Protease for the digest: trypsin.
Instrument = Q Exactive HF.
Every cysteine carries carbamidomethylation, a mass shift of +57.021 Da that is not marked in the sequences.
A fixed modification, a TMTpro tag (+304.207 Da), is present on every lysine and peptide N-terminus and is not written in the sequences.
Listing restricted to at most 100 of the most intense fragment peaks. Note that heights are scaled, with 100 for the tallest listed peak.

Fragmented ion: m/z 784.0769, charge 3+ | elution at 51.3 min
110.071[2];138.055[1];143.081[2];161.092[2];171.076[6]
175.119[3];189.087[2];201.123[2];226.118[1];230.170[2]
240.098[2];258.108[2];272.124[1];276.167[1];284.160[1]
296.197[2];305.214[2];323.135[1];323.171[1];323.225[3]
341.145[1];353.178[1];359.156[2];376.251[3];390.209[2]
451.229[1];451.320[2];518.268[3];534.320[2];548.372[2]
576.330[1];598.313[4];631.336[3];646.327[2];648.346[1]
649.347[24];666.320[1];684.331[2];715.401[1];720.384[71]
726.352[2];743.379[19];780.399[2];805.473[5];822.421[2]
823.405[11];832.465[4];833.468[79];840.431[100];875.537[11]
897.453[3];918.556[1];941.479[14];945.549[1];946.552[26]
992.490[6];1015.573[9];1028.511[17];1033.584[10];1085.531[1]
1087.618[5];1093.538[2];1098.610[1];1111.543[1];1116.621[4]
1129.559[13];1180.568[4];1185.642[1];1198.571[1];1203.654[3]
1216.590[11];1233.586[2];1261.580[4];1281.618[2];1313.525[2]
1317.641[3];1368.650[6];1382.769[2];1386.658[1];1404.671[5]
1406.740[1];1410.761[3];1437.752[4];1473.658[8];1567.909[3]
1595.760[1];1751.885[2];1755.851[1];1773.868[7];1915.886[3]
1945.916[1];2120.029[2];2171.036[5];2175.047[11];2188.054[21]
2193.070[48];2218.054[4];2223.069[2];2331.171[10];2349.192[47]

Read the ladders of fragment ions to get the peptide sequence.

For the precursor at m/z 784.0769 in charge state 3+, the neutral mass is 2349.209 Da.

y series | from C-terminus | start H2O + H+ (19.018):
y1 175.119: +156.101 = R
y2 276.167: +101.048 = T
y3 390.209: +114.042 = N
y4 518.268: +128.059 = Q
y5 646.327: +128.059 = Q
y6 743.379: +97.052 = P
y7 840.431: +97.052 = P
y8 941.479: +101.048 = T
y9 1028.511: +87.032 = S
y10 1129.559: +101.048 = T
y11 1216.590: +87.031 = S
y12 1317.641: +101.051 = T
y13 1404.671: +87.030 = S
The gap from the last y ion to the whole peptide (MH+) is 945.55, which corresponds to an open gap

b-ion ladder, read starting at the N-terminus, from a single proton (1.007):
b1 376.251: +375.244 = A with the terminal +304.21
b3 534.320: +158.069 = possibly A + S, or G + T (order not shown)
b4 649.347: +115.027 = D
b5 720.384: +71.037 = A
b6 833.468: +113.084 = L/I
b7 946.552: +113.084 = L/I
b8 1033.584: +87.032 = S

The steps fix A[gap 158.069]DALLSTSTSTPPQQNTR, where a mass stands for residues that they leave open. L is written for L/I.

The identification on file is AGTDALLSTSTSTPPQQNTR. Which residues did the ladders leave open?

158.069: GT, 158.069 by calculation
Its calculated mass is 2349.210 Da, and the precursor gives 2349.209.

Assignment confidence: firm
Marked peaks: 161.092: ST-CO internal, 171.076: ST-H2O internal, 175.119: y1, 189.087: ST internal, 201.123: LS internal, 226.118: PQ internal, 276.167: y2, 305.214: tag ion, 323.171: PPQ internal, 376.251: b1, 390.209: y3, 451.229: PPQQ internal, 518.268: y4, 534.320: b3, 631.336: b4-H2O, 646.327: y5, 649.347: b4, 666.320: PPQQNT internal, 720.384: b5, 726.352: y6-NH3, 743.379: y6, 805.473: a6, 822.421: y7-H2O, 823.405: y7-NH3, 833.468: b6, 840.431: y7, 918.556: a7, 941.479: y8, 946.552: b7, 1015.573: b8-H2O, 1028.511: y9, 1033.584: b8, 1111.543: y10-H2O, 1116.621: b9-H2O, 1129.559: y10, 1198.571: y11-H2O, 1203.654: b10-H2O, 1216.590: y11, 1317.641: y12, 1386.658: y13-H2O, 1404.671: y13